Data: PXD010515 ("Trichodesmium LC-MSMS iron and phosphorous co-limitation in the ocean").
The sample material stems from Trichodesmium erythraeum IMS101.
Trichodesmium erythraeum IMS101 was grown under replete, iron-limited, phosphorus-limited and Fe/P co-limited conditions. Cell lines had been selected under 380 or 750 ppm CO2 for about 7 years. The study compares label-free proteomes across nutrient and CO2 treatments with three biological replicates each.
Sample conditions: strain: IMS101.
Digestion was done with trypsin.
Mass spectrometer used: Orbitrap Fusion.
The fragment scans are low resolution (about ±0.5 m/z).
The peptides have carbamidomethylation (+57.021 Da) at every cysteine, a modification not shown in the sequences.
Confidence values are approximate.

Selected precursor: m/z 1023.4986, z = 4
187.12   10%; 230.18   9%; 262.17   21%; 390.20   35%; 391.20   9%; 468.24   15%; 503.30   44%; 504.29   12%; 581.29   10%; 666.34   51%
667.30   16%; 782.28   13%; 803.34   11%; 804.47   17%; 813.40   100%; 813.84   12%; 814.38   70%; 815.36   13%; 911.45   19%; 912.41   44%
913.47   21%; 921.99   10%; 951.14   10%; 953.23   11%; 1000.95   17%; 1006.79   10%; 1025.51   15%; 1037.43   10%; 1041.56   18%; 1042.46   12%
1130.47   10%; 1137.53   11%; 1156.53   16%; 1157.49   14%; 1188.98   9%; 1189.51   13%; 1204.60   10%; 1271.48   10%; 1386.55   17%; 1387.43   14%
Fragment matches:
262.17  y2 +SR
390.20  y3 +Q
503.30  y4 +L
666.34  y5 +Y
813.40  y6 +F
912.41  y7 +V
1041.56  y8 +E
1156.53  y9 +D
1271.48  y10 +D
1386.55  y11 +D
782.28  b7
911.45  b8 +E
1137.53  b10 +II
1025.51  b18^2
1189.51  b22^2
1130.47  b21-18^2
187.12  a2
391.20  y3+i
504.29  y4+i
667.30  y5+i
913.47  y7+i
1042.46  y8+i
1157.49  y9+i
1387.43  y11+i
Plausible peptides:
#1 VDTKPQLEIIADNVQCSHGATVSQLDDDEVFYLQSR (90%)
Chemical formula: C175H276N48O63S
Calculated monoisotopic mass: 4089.9590 Da
Mass error: +1.5 ppm
Matched intensity: 69%
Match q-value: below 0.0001
Species: Trichodesmium erythraeum
Measured neutral mass: 4089.965 Da
Residues the ladder does not order: V1-L7, A11-H18, G19-V22, S23-L25, S35-R36